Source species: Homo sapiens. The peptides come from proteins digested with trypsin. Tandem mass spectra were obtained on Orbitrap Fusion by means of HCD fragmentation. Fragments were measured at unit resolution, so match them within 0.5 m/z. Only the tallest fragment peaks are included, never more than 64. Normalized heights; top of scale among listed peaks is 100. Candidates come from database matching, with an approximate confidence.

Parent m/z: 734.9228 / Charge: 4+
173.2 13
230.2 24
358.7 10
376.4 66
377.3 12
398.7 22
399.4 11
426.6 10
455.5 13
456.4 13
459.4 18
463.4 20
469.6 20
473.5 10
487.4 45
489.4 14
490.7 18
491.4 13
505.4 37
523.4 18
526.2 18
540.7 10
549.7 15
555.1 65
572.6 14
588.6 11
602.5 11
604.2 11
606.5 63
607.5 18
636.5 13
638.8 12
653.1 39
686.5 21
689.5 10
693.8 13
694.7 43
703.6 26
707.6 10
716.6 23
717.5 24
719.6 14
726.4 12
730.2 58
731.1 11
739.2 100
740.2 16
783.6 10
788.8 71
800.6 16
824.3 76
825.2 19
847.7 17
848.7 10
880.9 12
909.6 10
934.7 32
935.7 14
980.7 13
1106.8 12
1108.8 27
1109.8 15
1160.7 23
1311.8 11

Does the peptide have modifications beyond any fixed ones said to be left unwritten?
Yes, it carries a TMT 6/10/11-plex tag on the N-terminus and a TMT 6/10/11-plex tag on K24.

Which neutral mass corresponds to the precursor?
In daltons, 2935.662, from (m/z − 1.00728) × 4.

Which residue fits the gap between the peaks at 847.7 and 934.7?
The residue matching the gap of 87.0 is serine (S), residue mass 87.0.

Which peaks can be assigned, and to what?
376.4 y(1) +K(+229.16), 505.4 y(2) +E, 606.5 y(3) +T, 847.7 y(5) +LQ, 934.7 y(6) +S, 1106.8 y(8) +TA, 489.4 b(2) +(+229.16)-MQ, 602.5 b(3) +L, 909.6 b(6) +HGI, 455.5 b(6)^2+, 980.7 b(7) +A, 1108.8 b(8) +Q, 555.1 b(8)^2+, 653.1 b(10)^2+ +PV, 703.6 b(11)^2+ +T, 739.2 b(12)^2+ +A, 788.8 b(13)^2+ +V, 824.3 b(14)^2+ +A, 880.9 b(15)^2+ +L, 487.4 y(2)-H2O, 717.5 y(4)-NH3, 1160.7 y(9)-NH3, 377.3 y(1) iso1, 607.5 y(3) iso1, 848.7 y(5) iso1, 935.7 y(6) iso1, 1109.8 b(8) iso1

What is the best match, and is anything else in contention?
1) (+229.16)-MQLHGIAQPVTAVALATASLQTEK(+229.16) | very strong, 99%

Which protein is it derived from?
GA-binding protein alpha chain (GABPA, Q06546), residues 429 to 452.

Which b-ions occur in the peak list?
b2, b3, b6, b7, b8, b10, b11, b12, b13, b14 and b15.